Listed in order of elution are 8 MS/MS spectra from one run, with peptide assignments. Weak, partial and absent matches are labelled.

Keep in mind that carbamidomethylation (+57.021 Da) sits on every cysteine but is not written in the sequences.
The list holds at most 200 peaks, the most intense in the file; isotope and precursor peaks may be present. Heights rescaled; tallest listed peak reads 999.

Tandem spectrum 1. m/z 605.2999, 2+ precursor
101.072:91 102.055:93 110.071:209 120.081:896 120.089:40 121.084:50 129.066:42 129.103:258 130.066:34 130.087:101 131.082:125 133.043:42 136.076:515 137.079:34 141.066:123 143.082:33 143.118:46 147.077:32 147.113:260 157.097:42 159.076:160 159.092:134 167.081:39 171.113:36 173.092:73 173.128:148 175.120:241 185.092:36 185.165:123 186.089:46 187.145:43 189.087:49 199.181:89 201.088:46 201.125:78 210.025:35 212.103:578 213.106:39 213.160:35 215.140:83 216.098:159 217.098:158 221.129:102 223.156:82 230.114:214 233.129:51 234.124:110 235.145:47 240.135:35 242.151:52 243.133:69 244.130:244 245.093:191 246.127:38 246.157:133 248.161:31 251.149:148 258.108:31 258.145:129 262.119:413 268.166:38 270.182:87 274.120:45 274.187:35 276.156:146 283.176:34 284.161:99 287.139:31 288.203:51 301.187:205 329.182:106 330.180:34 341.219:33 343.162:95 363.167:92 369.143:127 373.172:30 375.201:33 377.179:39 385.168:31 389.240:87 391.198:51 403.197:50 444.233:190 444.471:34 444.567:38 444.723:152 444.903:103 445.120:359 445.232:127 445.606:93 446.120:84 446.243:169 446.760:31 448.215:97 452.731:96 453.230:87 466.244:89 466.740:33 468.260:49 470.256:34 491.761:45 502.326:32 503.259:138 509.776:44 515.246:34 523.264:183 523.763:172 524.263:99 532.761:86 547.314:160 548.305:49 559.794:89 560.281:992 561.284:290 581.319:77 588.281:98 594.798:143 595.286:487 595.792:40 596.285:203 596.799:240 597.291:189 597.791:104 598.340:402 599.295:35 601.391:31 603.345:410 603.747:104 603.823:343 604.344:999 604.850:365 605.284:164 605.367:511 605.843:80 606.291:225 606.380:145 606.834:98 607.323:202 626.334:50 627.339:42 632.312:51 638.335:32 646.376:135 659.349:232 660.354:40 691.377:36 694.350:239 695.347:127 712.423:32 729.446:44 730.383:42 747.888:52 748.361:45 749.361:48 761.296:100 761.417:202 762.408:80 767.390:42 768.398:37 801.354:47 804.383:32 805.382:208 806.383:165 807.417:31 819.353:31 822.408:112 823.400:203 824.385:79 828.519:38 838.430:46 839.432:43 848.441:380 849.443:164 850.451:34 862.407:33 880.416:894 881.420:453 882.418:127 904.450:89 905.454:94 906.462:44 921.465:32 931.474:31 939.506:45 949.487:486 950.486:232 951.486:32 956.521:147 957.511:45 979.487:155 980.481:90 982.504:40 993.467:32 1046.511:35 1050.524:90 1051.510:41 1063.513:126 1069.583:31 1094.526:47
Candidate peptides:
  GTAVGEVFASDR picked at isotope +1 (prob. 99%)
Molecular formula: C51H81N15O19; Neutral mass: 1208.585 Da (M+1 peak)
Peaks accounted for:
| m/z | ion |
|---|---|
| 102.055 | Imm-E |
| 120.081 | Imm-F |
| 121.084 | Imm-F M+1 |
| 131.082 | a2 |
| 141.066 | b2-18 |
| 159.076 | b2 |
| 175.120 | y1 |
| 212.103 | b3-18 |
| 213.106 | b3-18 M+1 |
| 230.114 | b3 |
| 301.187 | a4 |
| 329.182 | b4 |
| 377.179 | y3 |
| 403.197 | y7-18^2 |
| 448.215 | y4 |
| 515.246 | b6 |
| 595.286 | y5 |
| 596.285 | y5 M+1 |
| 694.350 | y6 |
| 695.347 | y6 M+1 |
| 805.382 | y7-18 |
| 806.383 | y7-18 M+1 |
| 823.400 | y7 |
| 862.407 | y8-18 |
| 880.416 | y8 |
| 881.420 | y8 M+1 |
| 882.418 | y8 M+2 |
| 979.487 | y9 |
| 1050.524 | y10 |

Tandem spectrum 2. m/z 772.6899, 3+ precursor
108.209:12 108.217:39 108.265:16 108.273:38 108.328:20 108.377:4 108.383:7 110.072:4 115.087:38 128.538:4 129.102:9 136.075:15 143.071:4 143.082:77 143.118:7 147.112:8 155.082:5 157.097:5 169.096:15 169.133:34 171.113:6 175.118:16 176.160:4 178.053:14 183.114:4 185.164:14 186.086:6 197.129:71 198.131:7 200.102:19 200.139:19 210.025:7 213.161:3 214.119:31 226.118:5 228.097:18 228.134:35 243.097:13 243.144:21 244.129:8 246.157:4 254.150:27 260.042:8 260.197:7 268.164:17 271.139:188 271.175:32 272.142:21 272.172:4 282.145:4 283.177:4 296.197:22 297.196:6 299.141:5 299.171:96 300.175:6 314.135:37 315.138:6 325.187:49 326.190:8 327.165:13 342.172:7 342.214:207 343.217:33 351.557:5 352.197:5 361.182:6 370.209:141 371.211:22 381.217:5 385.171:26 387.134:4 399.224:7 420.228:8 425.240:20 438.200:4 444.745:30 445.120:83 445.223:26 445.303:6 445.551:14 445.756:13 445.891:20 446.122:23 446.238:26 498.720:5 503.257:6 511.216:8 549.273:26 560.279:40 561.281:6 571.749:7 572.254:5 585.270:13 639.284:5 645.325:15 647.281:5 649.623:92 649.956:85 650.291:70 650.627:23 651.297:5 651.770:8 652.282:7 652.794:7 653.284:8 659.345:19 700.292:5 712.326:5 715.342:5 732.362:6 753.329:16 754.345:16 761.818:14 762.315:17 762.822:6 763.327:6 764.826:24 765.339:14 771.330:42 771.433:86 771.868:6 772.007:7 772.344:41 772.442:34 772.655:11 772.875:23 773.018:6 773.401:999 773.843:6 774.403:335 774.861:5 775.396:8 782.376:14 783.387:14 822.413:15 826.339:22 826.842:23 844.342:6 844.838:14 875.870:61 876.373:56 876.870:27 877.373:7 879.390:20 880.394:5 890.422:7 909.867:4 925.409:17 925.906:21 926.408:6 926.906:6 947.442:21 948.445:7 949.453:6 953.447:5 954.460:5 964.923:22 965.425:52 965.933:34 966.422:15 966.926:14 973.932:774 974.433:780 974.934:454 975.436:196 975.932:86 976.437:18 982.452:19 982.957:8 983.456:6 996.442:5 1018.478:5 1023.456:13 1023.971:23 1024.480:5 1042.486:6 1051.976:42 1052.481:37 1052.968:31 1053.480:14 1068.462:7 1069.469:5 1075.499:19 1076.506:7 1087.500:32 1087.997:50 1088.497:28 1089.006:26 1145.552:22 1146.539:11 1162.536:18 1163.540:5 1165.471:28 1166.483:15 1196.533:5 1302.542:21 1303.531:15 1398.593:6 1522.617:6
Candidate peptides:
  AAAGVPVVEGYHGNDQSDECLK (prob. 99%)
Molecular formula: C97H150N28O36S; Neutral mass: 2315.048 Da
Peaks accounted for:
| m/z | ion |
|---|---|
| 110.072 | Imm-H |
| 115.087 | a2 |
| 129.102 | y1-18 |
| 136.075 | Imm-Y |
| 143.082 | b2 |
| 147.112 | y1 |
| 157.097 | int GV |
| 169.133 | int VP-28 |
| 197.129 | int VP |
| 198.131 | int VP M+1 |
| 200.102 | int AAG |
| 214.119 | b3 |
| 228.134 | int AGV |
| 243.144 | a4 |
| 254.150 | int GVP |
| 260.197 | y2 |
| 271.139 | b4 |
| 272.142 | b4 M+1 |
| 296.197 | int VPV |
| 299.171 | int AAGV |
| 300.175 | int AAGV M+1 |
| 325.187 | int AGVP |
| 326.190 | int AGVP M+1 |
| 342.214 | a5 |
| 343.217 | a5 M+1 |
| 352.197 | b5-18 |
| 370.209 | b5 |
| 371.211 | b5 M+1 |
| 420.228 | y3 |
| 425.240 | int PVVE |
| 549.273 | y4 |
| 645.325 | int PVVEGY |
| 647.281 | y5-17 |
| 651.770 | y11^2 |
| 761.818 | y13^2 |
| 762.315 | y13^2 M+1 |
| 762.822 | y13^2 M+2 |
| 763.327 | y13^2 M+3 |
| 774.861 | b16-17^2 |
| 826.339 | y14^2 |
| 826.842 | y14^2 M+1 |
| 875.870 | y15^2 |
| 876.373 | y15^2 M+1 |
| 876.870 | y15^2 M+2 |
| 877.373 | y15^2 M+3 |
| 879.390 | y7 |
| 880.394 | y7 M+1 |
| 925.409 | y16^2 |
| 925.906 | y16^2 M+1 |
| 926.408 | y16^2 M+2 |
| 926.906 | y16^2 M+3 |
| 964.923 | y17-18^2 |
| 965.425 | y17-17^2 |
| 965.933 | y17-17^2 M+1 |
| 973.932 | y17^2 |
| 974.433 | y17^2 M+1 |
| 974.934 | y17^2 M+2 |
| 975.436 | y17^2 M+3 |
| 1023.456 | y18^2 |
| 1051.976 | y19^2 |
| 1052.481 | y19^2 M+1 |
| 1087.500 | y20^2 |
| 1087.997 | y20^2 M+1 |
| 1088.497 | y20^2 M+2 |
| 1089.006 | y20^2 M+3 |
| 1165.471 | y10 |
| 1166.483 | y10 M+1 |
| 1302.542 | y11 |
| 1522.617 | y13 |

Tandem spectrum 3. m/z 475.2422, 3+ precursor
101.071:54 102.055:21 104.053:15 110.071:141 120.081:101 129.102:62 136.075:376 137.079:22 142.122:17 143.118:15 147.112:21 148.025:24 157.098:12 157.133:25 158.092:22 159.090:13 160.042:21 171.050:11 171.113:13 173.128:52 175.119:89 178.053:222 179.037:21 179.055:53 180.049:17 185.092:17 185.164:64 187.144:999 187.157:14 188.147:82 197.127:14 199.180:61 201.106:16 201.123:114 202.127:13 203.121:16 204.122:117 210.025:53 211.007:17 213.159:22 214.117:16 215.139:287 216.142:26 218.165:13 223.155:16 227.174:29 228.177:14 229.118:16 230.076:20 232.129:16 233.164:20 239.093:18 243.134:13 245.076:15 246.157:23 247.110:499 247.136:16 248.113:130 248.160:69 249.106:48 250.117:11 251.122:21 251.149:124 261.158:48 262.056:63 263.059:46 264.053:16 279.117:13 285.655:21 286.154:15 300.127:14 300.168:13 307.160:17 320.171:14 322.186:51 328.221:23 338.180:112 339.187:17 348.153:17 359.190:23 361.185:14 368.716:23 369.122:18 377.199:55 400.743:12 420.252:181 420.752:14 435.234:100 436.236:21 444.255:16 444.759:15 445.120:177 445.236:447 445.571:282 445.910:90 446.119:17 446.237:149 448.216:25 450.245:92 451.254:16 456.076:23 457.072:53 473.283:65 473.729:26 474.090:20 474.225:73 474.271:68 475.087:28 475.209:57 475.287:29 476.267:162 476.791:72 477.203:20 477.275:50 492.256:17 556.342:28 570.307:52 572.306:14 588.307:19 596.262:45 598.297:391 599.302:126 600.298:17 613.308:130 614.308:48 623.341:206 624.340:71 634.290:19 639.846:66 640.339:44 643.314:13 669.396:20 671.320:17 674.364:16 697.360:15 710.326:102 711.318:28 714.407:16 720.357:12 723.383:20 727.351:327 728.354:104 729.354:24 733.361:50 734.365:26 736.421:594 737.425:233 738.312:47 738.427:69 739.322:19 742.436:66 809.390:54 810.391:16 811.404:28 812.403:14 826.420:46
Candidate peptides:
  HLSPYVNYQFR (prob. 99%)
Molecular formula: C67H94N18O17; Neutral mass: 1422.705 Da
Peaks accounted for:
| m/z | ion |
|---|---|
| 101.071 | Imm-Q |
| 110.071 | Imm-H |
| 120.081 | Imm-F |
| 136.075 | Imm-Y |
| 137.079 | Imm-Y M+1 |
| 158.092 | y1-17 |
| 175.119 | y1 |
| 223.155 | a2 |
| 251.149 | b2 |
| 307.160 | y4^2 |
| 320.171 | b3-18 |
| 322.186 | y2 |
| 338.180 | b3 |
| 339.187 | b3 M+1 |
| 348.153 | int SPY |
| 435.234 | b4 |
| 436.236 | b4 M+1 |
| 450.245 | y3 |
| 598.297 | b5 |
| 599.302 | b5 M+1 |
| 613.308 | y4 |
| 614.308 | y4 M+1 |
| 697.360 | b6 |
| 710.326 | y5-17 |
| 727.351 | y5 |
| 728.354 | y5 M+1 |
| 729.354 | y5 M+2 |
| 809.390 | y6-17 |
| 810.391 | y6-17 M+1 |
| 811.404 | b7 |
| 812.403 | b7 M+1 |
| 826.420 | y6 |

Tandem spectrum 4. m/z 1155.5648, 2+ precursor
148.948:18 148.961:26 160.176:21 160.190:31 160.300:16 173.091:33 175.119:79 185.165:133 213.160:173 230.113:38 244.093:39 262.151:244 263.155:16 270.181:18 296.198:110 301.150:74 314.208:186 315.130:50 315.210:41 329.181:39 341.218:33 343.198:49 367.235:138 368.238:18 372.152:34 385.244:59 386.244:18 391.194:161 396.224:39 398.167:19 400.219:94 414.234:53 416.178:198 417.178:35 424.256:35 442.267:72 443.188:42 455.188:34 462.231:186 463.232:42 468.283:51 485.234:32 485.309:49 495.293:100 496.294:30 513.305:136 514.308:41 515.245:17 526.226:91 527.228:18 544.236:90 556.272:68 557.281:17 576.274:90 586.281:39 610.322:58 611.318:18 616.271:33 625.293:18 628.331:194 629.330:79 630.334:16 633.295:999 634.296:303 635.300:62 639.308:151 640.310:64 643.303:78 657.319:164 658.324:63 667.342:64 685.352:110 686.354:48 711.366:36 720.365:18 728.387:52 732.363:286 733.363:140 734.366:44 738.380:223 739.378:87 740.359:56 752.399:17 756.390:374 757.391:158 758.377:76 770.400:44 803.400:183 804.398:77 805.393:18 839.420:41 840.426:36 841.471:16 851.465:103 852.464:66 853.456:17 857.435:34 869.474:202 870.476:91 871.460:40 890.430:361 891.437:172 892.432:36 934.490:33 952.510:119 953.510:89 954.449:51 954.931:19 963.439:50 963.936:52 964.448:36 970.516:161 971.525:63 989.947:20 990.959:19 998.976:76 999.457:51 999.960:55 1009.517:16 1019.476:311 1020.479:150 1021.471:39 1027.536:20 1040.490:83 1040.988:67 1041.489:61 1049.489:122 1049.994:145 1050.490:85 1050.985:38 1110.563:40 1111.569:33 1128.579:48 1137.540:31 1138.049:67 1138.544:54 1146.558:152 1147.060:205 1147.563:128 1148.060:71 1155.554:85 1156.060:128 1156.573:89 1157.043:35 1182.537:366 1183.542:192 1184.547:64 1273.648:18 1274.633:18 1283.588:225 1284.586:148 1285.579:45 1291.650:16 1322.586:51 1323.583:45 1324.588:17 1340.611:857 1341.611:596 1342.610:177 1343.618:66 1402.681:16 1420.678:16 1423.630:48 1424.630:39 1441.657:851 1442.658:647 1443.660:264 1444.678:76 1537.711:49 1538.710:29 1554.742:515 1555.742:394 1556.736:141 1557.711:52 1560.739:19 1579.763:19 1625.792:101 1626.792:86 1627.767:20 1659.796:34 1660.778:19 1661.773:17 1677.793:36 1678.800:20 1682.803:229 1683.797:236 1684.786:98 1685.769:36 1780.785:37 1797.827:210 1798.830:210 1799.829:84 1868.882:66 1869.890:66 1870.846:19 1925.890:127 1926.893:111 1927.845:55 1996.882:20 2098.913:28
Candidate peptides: unidentified
Neutral mass: 2309.115 Da

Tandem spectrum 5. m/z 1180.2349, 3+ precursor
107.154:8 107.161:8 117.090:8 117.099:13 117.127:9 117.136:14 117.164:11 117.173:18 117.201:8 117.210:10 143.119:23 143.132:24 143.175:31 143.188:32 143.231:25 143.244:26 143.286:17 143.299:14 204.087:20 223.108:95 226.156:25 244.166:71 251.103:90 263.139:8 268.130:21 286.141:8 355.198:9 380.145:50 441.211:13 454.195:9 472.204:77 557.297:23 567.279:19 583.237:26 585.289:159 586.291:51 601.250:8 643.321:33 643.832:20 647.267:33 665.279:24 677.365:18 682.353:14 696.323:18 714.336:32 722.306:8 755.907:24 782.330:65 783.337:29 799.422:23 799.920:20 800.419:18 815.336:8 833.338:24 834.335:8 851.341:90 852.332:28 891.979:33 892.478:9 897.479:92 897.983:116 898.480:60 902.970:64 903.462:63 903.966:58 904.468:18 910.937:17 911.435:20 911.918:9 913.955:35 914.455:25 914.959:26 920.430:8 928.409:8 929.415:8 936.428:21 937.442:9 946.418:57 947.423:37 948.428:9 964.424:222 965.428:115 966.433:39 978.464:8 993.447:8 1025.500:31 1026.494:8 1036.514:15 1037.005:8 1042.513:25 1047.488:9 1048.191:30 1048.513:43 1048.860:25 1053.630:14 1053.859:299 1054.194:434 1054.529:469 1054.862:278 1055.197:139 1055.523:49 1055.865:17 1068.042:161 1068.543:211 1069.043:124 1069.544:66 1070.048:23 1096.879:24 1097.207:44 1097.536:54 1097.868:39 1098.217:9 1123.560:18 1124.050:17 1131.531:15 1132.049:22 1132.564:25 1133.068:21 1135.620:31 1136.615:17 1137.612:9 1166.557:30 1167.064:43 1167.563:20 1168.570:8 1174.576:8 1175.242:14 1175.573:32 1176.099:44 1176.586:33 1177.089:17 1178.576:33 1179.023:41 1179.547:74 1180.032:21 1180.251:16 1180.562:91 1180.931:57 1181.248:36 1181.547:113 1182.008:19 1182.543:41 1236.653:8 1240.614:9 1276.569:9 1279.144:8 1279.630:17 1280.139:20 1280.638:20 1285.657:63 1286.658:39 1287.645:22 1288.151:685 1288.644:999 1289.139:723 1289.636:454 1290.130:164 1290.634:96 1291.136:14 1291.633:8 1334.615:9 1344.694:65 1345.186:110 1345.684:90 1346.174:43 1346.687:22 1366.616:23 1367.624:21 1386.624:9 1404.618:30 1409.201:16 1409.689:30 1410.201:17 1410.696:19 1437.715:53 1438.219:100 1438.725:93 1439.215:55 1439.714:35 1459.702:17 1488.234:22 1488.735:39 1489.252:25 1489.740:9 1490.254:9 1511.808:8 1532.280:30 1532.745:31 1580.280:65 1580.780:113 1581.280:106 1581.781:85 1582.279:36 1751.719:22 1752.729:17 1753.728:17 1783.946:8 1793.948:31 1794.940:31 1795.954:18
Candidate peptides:
  SYEPSTGEIPQSQPEDPVSPKPPPTFMELEPK (prob. 90%)
Molecular formula: C158H240N36O54S; Neutral mass: 3537.683 Da
Peaks accounted for:
| m/z | ion |
|---|---|
| 223.108 | a2 |
| 226.156 | y2-18 |
| 244.166 | y2 |
| 251.103 | b2 |
| 268.130 | int PST-18 |
| 286.141 | int PST |
| 355.198 | y3-18 |
| 380.145 | b3 |
| 441.211 | int PQSQ |
| 472.204 | int PSTGE |
| 585.289 | int PSTGEI |
| 586.291 | int PSTGEI M+1 |
| 643.321 | y11^2 |
| 647.267 | b6-18 |
| 665.279 | b6 |
| 722.306 | b7 |
| 755.907 | y13^2 |
| 799.422 | y14^2 |
| 799.920 | y14^2 M+1 |
| 800.419 | y14^2 M+2 |
| 833.338 | b8-18 |
| 834.335 | b8-18 M+1 |
| 851.341 | b8 |
| 897.479 | y16^2 |
| 897.983 | y16^2 M+1 |
| 898.480 | y16^2 M+2 |
| 936.428 | a9 |
| 946.418 | b9-18 |
| 947.423 | b9-18 M+1 |
| 948.428 | b9-18 M+2 |
| 964.424 | b9 |
| 965.428 | b9 M+1 |
| 966.433 | b9 M+2 |
| 1053.859 | y29^3 |
| 1054.194 | y29^3 M+1 |
| 1054.529 | y29^3 M+2 |
| 1054.862 | y29^3 M+3 |
| 1068.042 | y19^2 |
| 1068.543 | y19^2 M+1 |
| 1069.043 | y19^2 M+2 |
| 1069.544 | y19^2 M+3 |
| 1123.560 | y20-17^2 |
| 1276.569 | b12 |
| 1279.144 | y23-18^2 |
| 1279.630 | y23-17^2 |
| 1280.139 | y23-17^2 M+1 |
| 1280.638 | y23-17^2 M+2 |
| 1285.657 | y11 |
| 1286.658 | y11 M+1 |
| 1288.151 | y23^2 |
| 1288.644 | y23^2 M+1 |
| 1289.139 | y23^2 M+2 |
| 1289.636 | y23^2 M+3 |
| 1344.694 | y24^2 |
| 1345.186 | y24^2 M+1 |
| 1345.684 | y24^2 M+2 |
| 1346.174 | y24^2 M+3 |
| 1386.624 | b13-18 |
| 1404.618 | b13 |
| 1409.201 | y25^2 |
| 1437.715 | y26^2 |
| 1438.219 | y26^2 M+1 |
| 1438.725 | y26^2 M+2 |
| 1439.215 | y26^2 M+3 |
| 1488.234 | y27^2 |
| 1488.735 | y27^2 M+1 |
| 1580.280 | y29^2 |
| 1580.780 | y29^2 M+1 |
| 1581.280 | y29^2 M+2 |
| 1581.781 | y29^2 M+3 |
| 1793.948 | y16 |
| 1794.940 | y16 M+1 |
| 1795.954 | y16 M+2 |

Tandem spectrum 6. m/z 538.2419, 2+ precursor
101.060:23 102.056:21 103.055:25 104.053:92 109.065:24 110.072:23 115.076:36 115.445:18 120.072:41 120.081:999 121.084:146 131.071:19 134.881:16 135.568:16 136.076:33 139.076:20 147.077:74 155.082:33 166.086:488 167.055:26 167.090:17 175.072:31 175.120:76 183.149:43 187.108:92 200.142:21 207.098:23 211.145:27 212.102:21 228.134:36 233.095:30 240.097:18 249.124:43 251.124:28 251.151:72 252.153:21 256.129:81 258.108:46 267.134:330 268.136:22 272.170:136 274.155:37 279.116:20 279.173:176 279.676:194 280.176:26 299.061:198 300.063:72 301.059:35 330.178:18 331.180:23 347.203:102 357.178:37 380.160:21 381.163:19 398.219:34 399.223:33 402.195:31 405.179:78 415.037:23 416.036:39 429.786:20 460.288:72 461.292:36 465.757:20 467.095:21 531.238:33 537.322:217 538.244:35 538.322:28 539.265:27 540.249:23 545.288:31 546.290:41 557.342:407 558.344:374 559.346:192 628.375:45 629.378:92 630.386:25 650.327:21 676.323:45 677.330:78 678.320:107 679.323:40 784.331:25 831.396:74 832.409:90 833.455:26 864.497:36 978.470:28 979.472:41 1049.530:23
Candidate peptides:
  SSVQEFMTF (prob. 99%)
Molecular formula: C48H70N10O16S; Neutral mass: 1074.469 Da
Peaks accounted for:
| m/z | ion |
|---|---|
| 102.056 | Imm-E |
| 104.053 | Imm-M |
| 120.081 | Imm-F |
| 121.084 | Imm-F M+1 |
| 147.077 | a2 |
| 166.086 | y1 |
| 167.090 | y1 M+1 |
| 175.072 | b2 |
| 187.108 | int SV |
| 228.134 | int VQ |
| 233.095 | int MT |
| 240.097 | int QE-18 |
| 249.124 | y2-18 |
| 251.124 | int FM-28 |
| 256.129 | b3-18 |
| 258.108 | int QE |
| 267.134 | y2 |
| 268.136 | y2 M+1 |
| 279.116 | int FM |
| 357.178 | int VQE |
| 380.160 | y3-18 |
| 402.195 | b4 |
| 405.179 | int QEF |
| 531.238 | b5 |
| 538.244 | precursor^2 |
| 678.320 | b6 |
| 679.323 | b6 M+1 |
| 784.331 | y6-18 |

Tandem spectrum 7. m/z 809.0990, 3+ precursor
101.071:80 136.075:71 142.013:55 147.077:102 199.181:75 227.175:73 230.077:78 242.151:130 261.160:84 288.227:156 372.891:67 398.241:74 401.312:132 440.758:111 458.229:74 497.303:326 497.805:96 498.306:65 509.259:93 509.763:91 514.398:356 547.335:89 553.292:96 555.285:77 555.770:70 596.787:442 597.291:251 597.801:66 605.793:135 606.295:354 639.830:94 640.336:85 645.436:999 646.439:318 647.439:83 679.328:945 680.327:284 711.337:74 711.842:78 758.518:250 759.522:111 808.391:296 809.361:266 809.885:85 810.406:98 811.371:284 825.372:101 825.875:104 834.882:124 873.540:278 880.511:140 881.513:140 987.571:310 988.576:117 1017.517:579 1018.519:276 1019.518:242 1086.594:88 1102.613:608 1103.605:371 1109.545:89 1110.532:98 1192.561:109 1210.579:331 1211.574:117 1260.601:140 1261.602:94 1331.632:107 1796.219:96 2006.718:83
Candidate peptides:
  IQESLPVIIVANEPLQPFQCK picked at isotope +2 (prob. 85%)
  IQESLPVIIVAN[Deamidated]EPLQPFQCK picked at isotope +1 (prob. 5%)
The extra dalton could be deamidation or an isotope peak.
Molecular formula: C110H179N27O32S; Neutral mass: 2424.275 Da (M+2 peak)
Peaks accounted for (top candidate):
| m/z | ion |
|---|---|
| 101.071 | Imm-Q |
| 242.151 | b2 |
| 398.241 | int IVAN |
| 458.229 | b4 |
| 509.259 | y8^2 |
| 509.763 | y8^2 M+1 |
| 553.292 | b5-18 |
| 679.328 | y5 |
| 680.327 | y5 M+1 |
| 880.511 | b8 |
| 881.513 | b8 M+1 |
| 1017.517 | y8 |
| 1018.519 | y8 M+1 |
| 1019.518 | y8 M+2 |
| 1260.601 | y10 |
| 1261.602 | y10 M+1 |
| 1331.632 | y11 |

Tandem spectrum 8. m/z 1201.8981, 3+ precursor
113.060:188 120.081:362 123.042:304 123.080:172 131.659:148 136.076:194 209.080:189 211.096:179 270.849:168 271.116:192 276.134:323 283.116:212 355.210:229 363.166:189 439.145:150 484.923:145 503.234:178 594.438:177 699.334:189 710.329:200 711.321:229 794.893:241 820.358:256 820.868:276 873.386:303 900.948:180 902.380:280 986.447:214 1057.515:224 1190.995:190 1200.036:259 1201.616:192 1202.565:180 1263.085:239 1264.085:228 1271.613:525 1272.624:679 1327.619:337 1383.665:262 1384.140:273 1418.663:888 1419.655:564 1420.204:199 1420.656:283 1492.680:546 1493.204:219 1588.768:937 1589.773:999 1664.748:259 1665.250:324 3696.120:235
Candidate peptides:
  FQSSAVM[Oxidation]ALQ[Deamidated]EACEAYLVGLFEDTNLCAIHAK (prob. 40%)
  none of these (prob. 60%)
Neutral mass: 3602.672 Da
Peaks accounted for:
| m/z | ion |
|---|---|
| 120.081 | Imm-F |
| 136.076 | Imm-Y |
| 276.134 | b2 |
| 355.210 | y3 |
| 363.166 | b3 |
| 503.234 | b5-18 |
| 794.893 | y14^2 |
| 820.358 | b8-18 |
| 1271.613 | y11 |
| 1272.624 | y11 M+1 |
| 1383.665 | y24^2 |
| 1418.663 | y12 |
| 1419.655 | y12 M+1 |
| 1420.656 | y12 M+2 |
| 1492.680 | y26^2 |
| 1588.768 | y14 |
| 1589.773 | y14 M+1 |
| 1664.748 | y30^2 |
| 1665.250 | y30^2 M+1 |

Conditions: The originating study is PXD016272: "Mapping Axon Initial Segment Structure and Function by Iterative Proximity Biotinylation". Sample species: Rattus norvegicus. Sample conditions: strain: Sprague-Dawley; material: primary hippocampal neurons; extract: streptavidin pull-down of biotinylated proteins. enzyme=trypsin. The data were collected using HCD fragmentation.